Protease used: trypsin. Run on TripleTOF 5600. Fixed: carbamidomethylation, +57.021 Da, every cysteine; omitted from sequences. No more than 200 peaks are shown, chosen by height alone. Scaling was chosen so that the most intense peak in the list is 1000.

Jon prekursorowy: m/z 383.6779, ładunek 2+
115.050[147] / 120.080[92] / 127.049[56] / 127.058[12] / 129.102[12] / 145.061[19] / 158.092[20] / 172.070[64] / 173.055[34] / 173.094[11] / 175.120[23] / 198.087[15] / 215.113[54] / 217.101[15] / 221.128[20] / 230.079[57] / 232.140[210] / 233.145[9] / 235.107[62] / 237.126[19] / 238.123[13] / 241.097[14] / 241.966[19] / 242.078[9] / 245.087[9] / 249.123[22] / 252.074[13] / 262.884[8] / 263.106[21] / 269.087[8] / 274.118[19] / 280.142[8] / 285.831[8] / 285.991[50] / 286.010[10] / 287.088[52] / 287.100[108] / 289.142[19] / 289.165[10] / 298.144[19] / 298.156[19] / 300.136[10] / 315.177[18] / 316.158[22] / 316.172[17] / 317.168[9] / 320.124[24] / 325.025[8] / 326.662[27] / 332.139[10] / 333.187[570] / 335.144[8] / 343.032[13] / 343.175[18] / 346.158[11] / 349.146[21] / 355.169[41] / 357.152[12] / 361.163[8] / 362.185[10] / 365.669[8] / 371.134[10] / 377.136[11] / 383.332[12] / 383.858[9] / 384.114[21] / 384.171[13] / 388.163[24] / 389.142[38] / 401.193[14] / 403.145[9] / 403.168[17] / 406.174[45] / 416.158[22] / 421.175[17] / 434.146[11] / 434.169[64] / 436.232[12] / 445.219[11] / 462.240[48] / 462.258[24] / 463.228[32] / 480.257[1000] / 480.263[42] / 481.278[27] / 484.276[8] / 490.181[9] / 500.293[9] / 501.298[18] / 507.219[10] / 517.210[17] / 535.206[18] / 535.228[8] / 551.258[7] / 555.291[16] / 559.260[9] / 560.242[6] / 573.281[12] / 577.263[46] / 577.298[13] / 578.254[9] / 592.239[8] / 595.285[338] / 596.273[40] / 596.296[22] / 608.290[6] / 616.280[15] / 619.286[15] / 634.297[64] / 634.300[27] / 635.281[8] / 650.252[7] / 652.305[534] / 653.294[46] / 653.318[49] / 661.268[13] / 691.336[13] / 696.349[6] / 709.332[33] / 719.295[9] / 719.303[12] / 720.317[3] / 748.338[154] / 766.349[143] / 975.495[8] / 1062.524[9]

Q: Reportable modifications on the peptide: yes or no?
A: No reportable modification.

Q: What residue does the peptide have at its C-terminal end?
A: Arginine, R.

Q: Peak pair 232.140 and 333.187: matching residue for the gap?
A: Taking the difference yields 101.047, in agreement with threonine (T), residue mass 101.048.

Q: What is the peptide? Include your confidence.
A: GGGDFTGR - confident

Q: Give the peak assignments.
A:
115.050	b2
120.080	F immonium
145.061	int. GD-CO
158.092	y1-NH3
172.070	b3
173.055	int. GD
175.120	y1
215.113	y2-NH3
221.128	int. FT-CO
230.079	int. GGD
232.140	y2
233.145	y2 iso1
249.123	int. FT
269.087	b4-H2O
287.100	b4
289.142	y5-H2O++
298.144	y5++
315.177	y3-H2O
316.158	y3-NH3
320.124	int. GDF
326.662	y6++
333.187	y3
346.158	y7-H2O++
355.169	y7++
406.174	a5
416.158	b5-H2O
421.175	int. GDFT
434.169	b5
462.240	y4-H2O
463.228	y4-NH3
480.257	y4
507.219	a6
517.210	b6-H2O
535.206	b6
577.263	y5-H2O
578.254	y5-NH3
592.239	b7
595.285	y5
634.297	y6-H2O
635.281	y6-NH3
652.305	y6
709.332	y7
766.349	prec

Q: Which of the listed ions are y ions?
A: y1, y2, y3, y4, y5, y6 and y7.

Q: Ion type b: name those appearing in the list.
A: b2, b3, b4, b5, b6 and b7.

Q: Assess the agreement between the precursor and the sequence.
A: Computed m/z 383.6776, giving +0.9 ppm error.

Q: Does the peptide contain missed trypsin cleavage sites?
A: No missed cleavages.